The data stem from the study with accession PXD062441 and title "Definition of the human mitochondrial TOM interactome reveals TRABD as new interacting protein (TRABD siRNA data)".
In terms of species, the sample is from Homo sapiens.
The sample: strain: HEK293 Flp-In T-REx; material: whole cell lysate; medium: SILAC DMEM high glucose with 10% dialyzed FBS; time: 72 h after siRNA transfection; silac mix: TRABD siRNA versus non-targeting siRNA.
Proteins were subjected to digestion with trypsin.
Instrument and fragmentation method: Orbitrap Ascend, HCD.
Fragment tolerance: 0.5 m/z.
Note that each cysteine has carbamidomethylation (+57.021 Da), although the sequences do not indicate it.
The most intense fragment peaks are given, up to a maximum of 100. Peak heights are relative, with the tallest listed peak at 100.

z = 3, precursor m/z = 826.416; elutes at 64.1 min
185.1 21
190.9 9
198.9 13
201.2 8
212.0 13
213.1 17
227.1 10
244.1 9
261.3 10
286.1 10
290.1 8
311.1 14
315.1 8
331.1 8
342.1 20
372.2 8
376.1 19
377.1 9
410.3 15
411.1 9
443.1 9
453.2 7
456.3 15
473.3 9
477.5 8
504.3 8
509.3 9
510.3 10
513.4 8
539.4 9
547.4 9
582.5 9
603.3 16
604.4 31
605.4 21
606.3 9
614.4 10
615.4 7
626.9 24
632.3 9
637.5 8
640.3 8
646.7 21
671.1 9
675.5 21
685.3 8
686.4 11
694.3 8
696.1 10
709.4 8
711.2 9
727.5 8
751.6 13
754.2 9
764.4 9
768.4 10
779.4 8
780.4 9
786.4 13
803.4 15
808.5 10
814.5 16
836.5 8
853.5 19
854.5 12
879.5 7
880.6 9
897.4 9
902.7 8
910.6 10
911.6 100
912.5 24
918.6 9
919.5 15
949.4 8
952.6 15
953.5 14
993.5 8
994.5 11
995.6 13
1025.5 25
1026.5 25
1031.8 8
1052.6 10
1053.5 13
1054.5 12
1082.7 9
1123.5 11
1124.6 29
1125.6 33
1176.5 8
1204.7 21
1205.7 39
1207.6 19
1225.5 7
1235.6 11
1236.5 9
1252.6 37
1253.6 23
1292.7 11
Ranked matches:
1. GLTMLDHEQVTPEDPGAQFLIR[Label:13C(6)15N(4)] - 0.99
Elemental formula: C102[13C]6H171N25[15N]4O35S | Share of listed intensity explained: 31% | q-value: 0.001 | From protein: SUMO-activating enzyme subunit 1 (SAE1, Q9UBE0) | Position in protein: 62-83 | Protein's organism: Homo sapiens | Order not shown by the fragments: G1-H7, P12-E13, G16-A17, Q18-I21
Explained peaks: y1 (185.1); y5 (686.4); y7 (814.5); y8 (911.6); y9 (1026.5); y11 (1252.6); y11^2 (626.9); b7 (768.4); b8 (897.4); b9 (1025.5); b9^2 (513.4); b10 (1124.6); b11 (1225.5); b8-H2O (879.5); b11-H2O (1207.6); b11-H2O^2 (604.4); y8 M+1 (912.5); y11 M+1 (1253.6)